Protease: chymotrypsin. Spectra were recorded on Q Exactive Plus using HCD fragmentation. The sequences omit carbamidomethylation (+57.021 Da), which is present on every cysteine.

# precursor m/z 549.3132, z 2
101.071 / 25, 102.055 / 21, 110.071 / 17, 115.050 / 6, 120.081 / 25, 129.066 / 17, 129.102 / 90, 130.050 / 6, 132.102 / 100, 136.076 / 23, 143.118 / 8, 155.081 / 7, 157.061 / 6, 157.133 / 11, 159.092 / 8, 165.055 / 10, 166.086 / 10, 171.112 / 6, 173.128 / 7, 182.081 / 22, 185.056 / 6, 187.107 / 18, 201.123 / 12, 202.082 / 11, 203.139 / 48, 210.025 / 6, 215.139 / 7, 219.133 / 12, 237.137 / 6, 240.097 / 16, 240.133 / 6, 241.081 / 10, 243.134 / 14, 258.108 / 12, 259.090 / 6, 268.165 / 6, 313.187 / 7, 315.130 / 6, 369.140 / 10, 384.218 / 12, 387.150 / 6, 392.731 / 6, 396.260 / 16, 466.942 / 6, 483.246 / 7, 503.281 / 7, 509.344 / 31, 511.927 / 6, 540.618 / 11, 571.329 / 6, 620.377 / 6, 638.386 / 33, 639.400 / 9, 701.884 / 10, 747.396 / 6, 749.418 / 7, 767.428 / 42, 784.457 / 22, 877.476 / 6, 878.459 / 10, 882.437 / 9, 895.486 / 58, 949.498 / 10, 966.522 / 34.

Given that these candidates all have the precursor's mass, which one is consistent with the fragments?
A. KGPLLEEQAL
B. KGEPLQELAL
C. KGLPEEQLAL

Choice A (KGPLLEEQAL). Number of matched b and y ions: 9 for A, 4 for B and 5 for C.

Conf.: firm
Interpreted peaks: 101.071: Q immonium; 102.055: E immonium; 132.102: y1+; 155.081: internal GP; 203.139: y2+; 215.139: internal LE-CO; 240.097: internal EQ-H2O; 241.081: internal EE-H2O; 243.134: internal LE; 258.108: internal EQ; 259.090: internal EE; 268.165: internal GPL; 313.187: y3-H2O+; 369.140: internal EEQ-H2O; 384.218: b7++; 387.150: internal EEQ; 396.260: b4+; 509.344: b5+; 620.377: b6-H2O+; 638.386: b6+; 749.418: b7-H2O+; 767.428: b7+; 877.476: b8-H2O+; 878.459: b8-NH3+; 895.486: b8+; 949.498: b9-NH3+; 966.522: b9+